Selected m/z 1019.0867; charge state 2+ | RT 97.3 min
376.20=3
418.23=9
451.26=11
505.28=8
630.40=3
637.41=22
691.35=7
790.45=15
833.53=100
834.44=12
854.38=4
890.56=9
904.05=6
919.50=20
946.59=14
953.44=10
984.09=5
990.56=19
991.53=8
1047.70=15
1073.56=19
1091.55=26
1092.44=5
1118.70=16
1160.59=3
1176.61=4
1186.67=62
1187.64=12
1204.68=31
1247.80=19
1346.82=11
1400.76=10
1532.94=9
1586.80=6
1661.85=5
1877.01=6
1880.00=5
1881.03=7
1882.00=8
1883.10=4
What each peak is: b1 376.20, y1 451.26, b2 505.28, y2 637.41, b3 691.35, b4 790.45, y4 833.53, y4 iso1 834.44, b5 919.50, y5 946.59, b6 990.56, b6 iso1 991.53, y6 1047.70, b7-H2O 1073.56, b7 1091.55, b7 iso1 1092.44, y7 1118.70, a8 1176.61, b8-H2O 1186.67, b8-H2O iso1 1187.64, b8 1204.68, y8 1247.80, y9 1346.82, b10 1400.76, y10 1532.94, b11 1586.80, y11 1661.85
Plausible peptides:
  [+304.2071]-AEWVEATLPVWK[+304.2071], probability 99%
Modified residues: a TMTpro tag on the N-terminus and a TMTpro tag on K12 | Chemical formula: C85[13C]14H151N17[15N]4O24 | Calculated monoisotopic mass: 2036.1592 Da | Explained intensity: 86% | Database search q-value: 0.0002 | Protein match: Collagen alpha 1(I) chain (KY5_5320c, A0A291QFK4) | Protein's organism: Streptomyces formicae

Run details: The sample originates from Streptomyces formicae. The sample: material: whole-cell biomass; medium: SFM agar; time: 5 days growth. Protease for the digest: trypsin. Acquired on Orbitrap Eclipse with CID. Fragment masses are of low resolution, good to about 0.5 m/z.